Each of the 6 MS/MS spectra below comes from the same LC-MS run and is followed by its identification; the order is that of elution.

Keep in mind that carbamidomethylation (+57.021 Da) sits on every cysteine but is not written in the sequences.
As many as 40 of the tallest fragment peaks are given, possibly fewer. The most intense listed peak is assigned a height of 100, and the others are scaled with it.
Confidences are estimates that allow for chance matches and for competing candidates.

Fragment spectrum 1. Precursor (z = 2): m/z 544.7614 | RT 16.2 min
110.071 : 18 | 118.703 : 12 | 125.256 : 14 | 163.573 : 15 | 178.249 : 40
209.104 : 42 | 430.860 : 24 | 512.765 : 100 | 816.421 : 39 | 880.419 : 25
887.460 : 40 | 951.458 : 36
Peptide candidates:
#1 HAETM[Oxidation]SQIR, 90%
Assigned peaks:
y7 880.419
y8 951.458
b2 209.104
y7-CH4SO 816.421
y8-CH4SO 887.460
p-CH4SO++ 512.765
immonium H 110.071

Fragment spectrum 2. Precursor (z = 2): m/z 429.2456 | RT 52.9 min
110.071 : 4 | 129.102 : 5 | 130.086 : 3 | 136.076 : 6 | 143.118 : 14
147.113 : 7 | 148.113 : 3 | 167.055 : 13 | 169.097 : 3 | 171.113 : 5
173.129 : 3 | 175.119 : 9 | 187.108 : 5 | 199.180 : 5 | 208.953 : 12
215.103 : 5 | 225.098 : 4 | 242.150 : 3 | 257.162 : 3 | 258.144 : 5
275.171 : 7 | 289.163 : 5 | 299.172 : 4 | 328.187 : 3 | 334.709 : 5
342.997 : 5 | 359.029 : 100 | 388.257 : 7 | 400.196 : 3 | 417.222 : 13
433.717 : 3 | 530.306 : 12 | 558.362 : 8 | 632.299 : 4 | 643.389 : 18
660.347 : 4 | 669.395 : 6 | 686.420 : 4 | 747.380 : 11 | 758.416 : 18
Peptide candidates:
#1 VDLINQR, 98%
Assigned peaks:
y1 175.119
y3 417.222
y4 530.306
y5 643.389
y6 758.416
b2 215.103
b3 328.187
y3-NH3 400.196
a2 187.108
Another precursor seems to contribute: GLQAVIQK (2+), giving y1 147.113, b2 171.113, y2 275.171, b3 299.172, y3 388.257, y5 558.362, y6 686.420

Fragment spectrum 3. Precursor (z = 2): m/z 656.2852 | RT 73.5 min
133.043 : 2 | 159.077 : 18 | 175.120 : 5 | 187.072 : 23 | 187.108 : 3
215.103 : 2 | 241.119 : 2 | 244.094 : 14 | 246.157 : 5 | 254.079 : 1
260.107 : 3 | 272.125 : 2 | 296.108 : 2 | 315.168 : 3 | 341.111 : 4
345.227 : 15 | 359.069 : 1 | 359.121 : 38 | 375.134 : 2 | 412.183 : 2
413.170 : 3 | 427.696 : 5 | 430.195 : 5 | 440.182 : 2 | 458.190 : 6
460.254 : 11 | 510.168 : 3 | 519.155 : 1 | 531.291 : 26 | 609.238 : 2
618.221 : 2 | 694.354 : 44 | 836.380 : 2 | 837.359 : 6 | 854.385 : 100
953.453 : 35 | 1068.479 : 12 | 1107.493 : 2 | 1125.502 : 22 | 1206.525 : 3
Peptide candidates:
#1 DAGDVCYADVAR, 99%
Assigned peaks:
y1 175.120
y2 246.157
y3 345.227
y4 460.254
y5 531.291
y6 694.354
y7 854.385
y7++ 427.696
y8 953.453
y9 1068.479
y10 1125.502
b2 187.072
b3 244.094
b4 359.121
b5 458.190
b6 618.221
y7-H2O 836.380
y7-NH3 837.359
y10-H2O 1107.493
b4-H2O 341.111
b5-H2O 440.182
a2 159.077
a5 430.195
internal-DV-CO 187.108
internal-DV 215.103
internal-VC 260.107
internal-GDV 272.125
internal-DVC 375.134
internal-CYAD 510.168
immonium C(cam) 133.043

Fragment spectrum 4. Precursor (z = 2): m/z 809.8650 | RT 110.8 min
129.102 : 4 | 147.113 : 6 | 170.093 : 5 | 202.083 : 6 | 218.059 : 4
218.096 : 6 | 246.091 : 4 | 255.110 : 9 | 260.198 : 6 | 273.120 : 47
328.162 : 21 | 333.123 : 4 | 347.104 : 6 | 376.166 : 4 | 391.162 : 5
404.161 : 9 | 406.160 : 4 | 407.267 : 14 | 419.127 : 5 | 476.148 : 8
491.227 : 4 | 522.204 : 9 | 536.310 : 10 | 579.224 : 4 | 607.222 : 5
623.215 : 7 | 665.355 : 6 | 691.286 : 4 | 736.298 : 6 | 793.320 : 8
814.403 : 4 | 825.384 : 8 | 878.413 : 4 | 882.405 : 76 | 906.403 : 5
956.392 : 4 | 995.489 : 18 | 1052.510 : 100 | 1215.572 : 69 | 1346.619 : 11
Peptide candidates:
#1 ASNMYGIGCEEFLK, 99%
Assigned peaks:
y1 147.113
y2 260.198
y3 407.267
y4 536.310
y5 665.355
y6 825.384
y7 882.405
y8 995.489
y9 1052.510
y10 1215.572
y11 1346.619
b3 273.120
b4 404.161
y1-H2O 129.102
b3-H2O 255.110
b6-NH3 607.222
a4 376.166
internal-SN 202.083
internal-GC 218.059
internal-NM-CO 218.096
internal-NM 246.091
internal-SNM 333.123
internal-GCE 347.104
internal-EEF 406.160
internal-CEE 419.127
internal-GCEE 476.148

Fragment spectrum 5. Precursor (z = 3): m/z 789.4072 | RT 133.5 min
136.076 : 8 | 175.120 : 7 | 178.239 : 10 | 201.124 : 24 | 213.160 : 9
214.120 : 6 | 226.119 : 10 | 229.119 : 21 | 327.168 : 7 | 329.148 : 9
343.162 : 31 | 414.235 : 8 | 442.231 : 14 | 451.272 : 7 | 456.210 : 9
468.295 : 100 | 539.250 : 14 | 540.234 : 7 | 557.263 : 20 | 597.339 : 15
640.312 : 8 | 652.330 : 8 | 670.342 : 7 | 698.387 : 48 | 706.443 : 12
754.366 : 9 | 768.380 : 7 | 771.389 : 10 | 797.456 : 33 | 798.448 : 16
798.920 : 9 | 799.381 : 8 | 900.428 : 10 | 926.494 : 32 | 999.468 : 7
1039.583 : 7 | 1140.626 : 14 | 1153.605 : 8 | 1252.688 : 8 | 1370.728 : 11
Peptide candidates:
#1 DLNVDITPQTETLEVTEPPVR, 99%
Assigned peaks:
y1 175.120
y4 468.295
y5 597.339
y6 698.387
y7 797.456
y8 926.494
y9 1039.583
y10 1140.626
y12 1370.728
b2 229.119
b3 343.162
b4 442.231
b5 557.263
b6 670.342
b7 771.389
y4-NH3 451.272
b5-H2O 539.250
b5-NH3 540.234
b6-H2O 652.330
b7-NH3 754.366
a2 201.124
a4 414.235
internal-NV 214.120
internal-PQ 226.119
internal-TPQ 327.168
internal-NVD 329.148
internal-PQTE 456.210

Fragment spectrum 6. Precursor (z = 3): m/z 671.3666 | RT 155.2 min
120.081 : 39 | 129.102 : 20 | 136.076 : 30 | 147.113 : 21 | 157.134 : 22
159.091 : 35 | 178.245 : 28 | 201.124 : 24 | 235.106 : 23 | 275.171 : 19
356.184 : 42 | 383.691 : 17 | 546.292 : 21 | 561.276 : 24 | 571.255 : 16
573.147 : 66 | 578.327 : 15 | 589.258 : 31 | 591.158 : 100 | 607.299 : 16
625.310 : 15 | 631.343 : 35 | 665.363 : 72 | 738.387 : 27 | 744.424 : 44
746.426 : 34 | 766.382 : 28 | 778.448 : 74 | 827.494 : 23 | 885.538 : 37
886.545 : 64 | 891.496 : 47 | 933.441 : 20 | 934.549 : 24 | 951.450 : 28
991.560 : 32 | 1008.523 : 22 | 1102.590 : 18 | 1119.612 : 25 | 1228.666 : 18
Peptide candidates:
#1 FDPPPALVGNLFINAGLEK, 90%
Assigned peaks:
y1 147.113
y6 631.343
y7 744.424
y8 891.496
y15++ 778.448
b7 738.387
b10 1008.523
y1-H2O 129.102
a2 235.106
p-H2O+++ 665.363
immonium F 120.081

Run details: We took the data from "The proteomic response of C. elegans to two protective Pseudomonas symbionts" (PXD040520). The biological source of the sample is Caenorhabditis elegans. Conditions of this sample: material: whole body; genotype: wild type; treatment: Escherichia coli OP50 (control); time: 12 h post L4 (young adult); medium: peptone-free medium plates. Proteolytic enzyme: trypsin. MS2 spectra: HCD, acquired on Orbitrap Fusion Lumos.